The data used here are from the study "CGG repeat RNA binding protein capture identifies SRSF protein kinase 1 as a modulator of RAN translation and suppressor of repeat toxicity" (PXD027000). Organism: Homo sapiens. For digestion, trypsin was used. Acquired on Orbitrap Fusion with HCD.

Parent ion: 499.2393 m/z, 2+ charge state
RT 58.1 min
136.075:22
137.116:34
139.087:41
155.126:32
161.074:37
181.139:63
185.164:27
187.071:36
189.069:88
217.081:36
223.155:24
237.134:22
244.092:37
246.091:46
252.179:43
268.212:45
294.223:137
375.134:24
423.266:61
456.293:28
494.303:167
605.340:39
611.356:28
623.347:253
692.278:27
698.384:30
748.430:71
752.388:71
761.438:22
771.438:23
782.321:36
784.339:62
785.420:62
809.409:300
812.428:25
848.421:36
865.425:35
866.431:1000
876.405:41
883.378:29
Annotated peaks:
* 181.139 = y1 +R[Label:13C(6)]
* 294.223 = y2 +I
* 423.266 = y3 +E
* 494.303 = y4 +A
* 623.347 = y5 +E
* 752.388 = y6 +E
* 809.409 = y7 +G
* 866.431 = y8 +G
* 189.069 = b2 +MG
* 246.091 = b3 +G
* 375.134 = b4 +E
* 605.340 = y5-H2O
* 848.421 = y8-H2O
* 161.074 = a2
* 187.071 = internal-GE
* 244.092 = internal-GGE
Best hit: MGGEEAEIR[Label:13C(6)], 99%
Elemental formula: C33[13C]6H66N12O16S
Calculated mass: 996.4642 Da
Precursor error: -0.1 ppm
Intensity explained: 74%
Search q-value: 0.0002
From protein: ATP-dependent RNA helicase A (DHX9, Q08211)
Location: 930-938
Precursor neutral mass: 996.464 Da